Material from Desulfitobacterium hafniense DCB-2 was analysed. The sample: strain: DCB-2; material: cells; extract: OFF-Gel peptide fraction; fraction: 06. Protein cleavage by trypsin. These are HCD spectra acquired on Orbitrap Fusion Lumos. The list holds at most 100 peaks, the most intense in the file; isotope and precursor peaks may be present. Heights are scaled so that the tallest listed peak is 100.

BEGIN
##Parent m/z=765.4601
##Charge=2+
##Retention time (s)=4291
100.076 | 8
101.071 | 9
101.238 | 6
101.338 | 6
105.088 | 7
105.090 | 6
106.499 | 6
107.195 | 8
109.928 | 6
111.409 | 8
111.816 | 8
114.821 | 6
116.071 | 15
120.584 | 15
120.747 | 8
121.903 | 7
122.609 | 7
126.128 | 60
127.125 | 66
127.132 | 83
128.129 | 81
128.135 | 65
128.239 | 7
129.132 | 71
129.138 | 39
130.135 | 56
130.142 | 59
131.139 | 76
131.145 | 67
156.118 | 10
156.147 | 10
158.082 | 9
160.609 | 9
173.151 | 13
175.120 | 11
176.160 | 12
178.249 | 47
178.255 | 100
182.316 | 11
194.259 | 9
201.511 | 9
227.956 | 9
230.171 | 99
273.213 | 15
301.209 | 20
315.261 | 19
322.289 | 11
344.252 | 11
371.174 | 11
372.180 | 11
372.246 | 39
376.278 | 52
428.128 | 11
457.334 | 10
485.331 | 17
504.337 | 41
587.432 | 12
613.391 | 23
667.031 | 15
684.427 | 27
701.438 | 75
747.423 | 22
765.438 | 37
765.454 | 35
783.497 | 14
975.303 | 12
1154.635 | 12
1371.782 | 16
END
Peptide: [TMT6plex]-AAIQAVQDGAK[TMT6plex]
ID confidence: 0.99
PTMs: a TMT 6/10/11-plex tag on the N-terminus and a TMT 6/10/11-plex tag on K11 | Precursor mass error: +5.1 ppm | Backbone bonds with an ion: 8 of 10 | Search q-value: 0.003 | From protein: Urocanate reductase (Dhaf_4309, B8FUP4) | Position in protein: 57-67 | Peptide ends: one end was not made by the enzyme
Interpreted peaks: 230.171 is tag ion, 127.132 is tag reporter, 128.129 is tag reporter, 131.139 is tag reporter, 129.132 is tag reporter, 131.145 is tag reporter, 127.125 is tag reporter, 128.135 is tag reporter, 126.128 is tag reporter, 130.142 is tag reporter, 130.135 is tag reporter, 376.278 is y1, 504.337 is y3, 129.138 is tag reporter, 372.246 is b2, 684.427 is b5, 613.391 is b4, 747.423 is y5, 301.209 is b1, 485.331 is b3, 273.213 is a1, 783.497 is b6, 1154.635 is b10, 344.252 is a2, 457.334 is a3, 101.071 is imm Q